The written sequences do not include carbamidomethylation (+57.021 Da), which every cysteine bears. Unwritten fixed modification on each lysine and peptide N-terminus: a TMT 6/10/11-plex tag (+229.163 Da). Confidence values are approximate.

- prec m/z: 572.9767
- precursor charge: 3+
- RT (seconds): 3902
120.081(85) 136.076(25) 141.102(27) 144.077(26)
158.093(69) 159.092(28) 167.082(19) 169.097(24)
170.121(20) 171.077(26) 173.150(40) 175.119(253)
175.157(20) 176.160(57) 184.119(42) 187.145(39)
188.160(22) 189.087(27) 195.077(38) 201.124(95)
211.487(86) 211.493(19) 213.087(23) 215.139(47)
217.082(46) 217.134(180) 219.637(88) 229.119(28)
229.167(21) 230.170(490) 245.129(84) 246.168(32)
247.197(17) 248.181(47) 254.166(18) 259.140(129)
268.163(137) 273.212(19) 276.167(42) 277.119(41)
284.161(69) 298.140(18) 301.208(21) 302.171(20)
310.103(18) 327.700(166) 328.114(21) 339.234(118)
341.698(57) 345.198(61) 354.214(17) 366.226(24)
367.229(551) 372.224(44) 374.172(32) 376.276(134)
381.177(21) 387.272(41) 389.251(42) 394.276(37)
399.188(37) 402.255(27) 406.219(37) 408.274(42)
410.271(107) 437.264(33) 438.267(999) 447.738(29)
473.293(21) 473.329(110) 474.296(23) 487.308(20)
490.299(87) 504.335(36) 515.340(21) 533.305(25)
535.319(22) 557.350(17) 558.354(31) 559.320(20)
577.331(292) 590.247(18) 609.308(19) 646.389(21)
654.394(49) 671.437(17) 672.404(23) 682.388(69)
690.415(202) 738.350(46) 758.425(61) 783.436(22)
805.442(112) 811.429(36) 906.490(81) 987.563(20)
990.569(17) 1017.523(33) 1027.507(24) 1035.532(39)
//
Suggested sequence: HAPFETDISTLTR [0.99]
Mods: only the fixed ones | Molecular formula: C73[13C]4H122N19[15N]O24 | Calculated mass: 1715.9045 Da | Intensity explained: 74% | Backbone bonds with an ion: 12 of 12 | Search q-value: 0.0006 | Protein: Fructose-1,6-bisphosphatase 1 (Fbp1, Q9QXD6) | Residues: 4-16 | Peptide ends: one end was not made by the enzyme
Fragment assignments: 175.119 [y1 +R] | 276.167 [y2 +T] | 389.251 [y3 +L] | 490.299 [y4 +T] | 577.331 [y5 +S] | 690.415 [y6 +I] | 805.442 [y7 +D] | 906.490 [y8 +T] | 1035.532 [y9 +E] | 367.229 [b1 +H] | 184.119 [b1++] | 438.267 [b2 +A] | 219.637 [b2++] | 535.319 [b3 +P] | 268.163 [b3++] | 682.388 [b4 +F] | 341.698 [b4++] | 811.429 [b5 +E] | 406.219 [b5++] | 1027.507 [b7 +TD] | 158.093 [y1-NH3] | 259.140 [y2-NH3] | 372.224 [y3-NH3] | 559.320 [y5-H2O] | 672.404 [y6-H2O] | 1017.523 [y9-H2O] | 447.738 [b6-H2O++] | 339.234 [a1] | 410.271 [a2] | 654.394 [a4] | 783.436 [a5] | 141.102 [internal-AP-CO] | 169.097 [internal-AP] | 171.077 [internal-ST-H2O] | 187.145 [internal-TL-CO] | 189.087 [internal-ST] | 201.124 [internal-IS] | 215.139 [internal-TL] | 217.082 [internal-TD] | 217.134 [internal-PF-CO] | 229.119 [internal-DI] | 245.129 [internal-PF] | 277.119 [internal-FE] | 284.161 [internal-IST-H2O] | 302.171 [internal-IST] | 374.172 [internal-PFE] | 590.247 [internal-PFETD] | 120.081 [immonium F] | 230.170 [tag ion]

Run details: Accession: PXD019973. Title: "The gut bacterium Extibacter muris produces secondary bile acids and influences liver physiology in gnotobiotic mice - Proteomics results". The sample was prepared from Mus musculus. Sample conditions: material: liver. Proteins were cut into peptides with trypsin. Instrument used: Q Exactive HF.